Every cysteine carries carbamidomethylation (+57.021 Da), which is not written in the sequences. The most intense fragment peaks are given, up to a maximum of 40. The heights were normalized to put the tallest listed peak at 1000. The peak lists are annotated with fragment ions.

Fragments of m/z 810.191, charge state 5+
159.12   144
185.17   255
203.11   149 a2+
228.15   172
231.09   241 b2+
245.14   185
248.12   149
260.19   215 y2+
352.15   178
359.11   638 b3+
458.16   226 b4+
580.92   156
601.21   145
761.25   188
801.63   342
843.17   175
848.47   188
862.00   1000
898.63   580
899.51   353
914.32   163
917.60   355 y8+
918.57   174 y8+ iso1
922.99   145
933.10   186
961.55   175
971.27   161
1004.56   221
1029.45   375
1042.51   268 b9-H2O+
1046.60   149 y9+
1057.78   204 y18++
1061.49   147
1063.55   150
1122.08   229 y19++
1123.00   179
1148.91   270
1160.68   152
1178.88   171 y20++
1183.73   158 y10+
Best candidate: DDQVFPM[+15.9949]NPPKYDKIEDMAMMTHLHEPAVLYNLK (0.80) / none of these (0.20)
Neutral mass: 4045.919 Da

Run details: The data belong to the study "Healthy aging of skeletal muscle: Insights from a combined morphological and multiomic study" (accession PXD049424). Organism(s): Homo sapiens. Experimental condition: material: skeletal muscle biopsy; clinical group: healthy (no neuromuscular disorder); extract: whole tissue protein lysate, tryptic digest. Enzymatic digestion was performed using trypsin. Data were collected with HCD fragmentation on Orbitrap Fusion Lumos. Expect fragment mass errors of up to 0.5 m/z.